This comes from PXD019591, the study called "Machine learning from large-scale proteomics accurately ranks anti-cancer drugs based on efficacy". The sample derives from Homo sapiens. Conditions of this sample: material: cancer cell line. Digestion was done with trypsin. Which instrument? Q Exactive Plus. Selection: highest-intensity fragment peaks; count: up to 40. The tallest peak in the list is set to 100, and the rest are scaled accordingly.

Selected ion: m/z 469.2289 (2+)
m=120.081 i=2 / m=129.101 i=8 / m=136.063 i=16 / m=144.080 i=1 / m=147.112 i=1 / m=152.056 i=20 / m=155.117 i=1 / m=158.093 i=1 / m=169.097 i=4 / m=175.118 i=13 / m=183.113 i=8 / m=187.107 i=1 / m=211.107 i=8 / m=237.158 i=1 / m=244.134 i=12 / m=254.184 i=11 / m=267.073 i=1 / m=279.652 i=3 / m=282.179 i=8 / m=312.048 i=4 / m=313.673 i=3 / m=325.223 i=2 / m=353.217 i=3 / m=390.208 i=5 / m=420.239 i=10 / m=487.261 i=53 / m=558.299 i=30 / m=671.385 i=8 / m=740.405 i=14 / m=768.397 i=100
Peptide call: VS(ph)IAPSQR
Confidence: very high, 99%
PTMs: phosphorylation on S2 | Molecular formula: C36H65N12O15P | Calculated mass: 936.4430 Da | Error: +0.3 ppm | Intensity explained: 47% | Bonds covered: 5 of 7 | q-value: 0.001 | Species: Homo sapiens | Measured neutral mass: 936.443 Da | Residues the ladder does not order: V1-S2, S6-Q7
Annotated peaks: 175.118: y1 | 390.208: y3 | 487.261: y4 | 244.134: y4²⁺ | 558.299: y5 | 279.652: y5²⁺ | 671.385: y6 | 267.073: b2 | 158.093: y1-NH3 | 740.405: y7-H3PO4 | 169.097: b2-H3PO4 | 282.179: b3-H3PO4 | 353.217: b4-H3PO4 | 420.239: precursor-H3PO4²⁺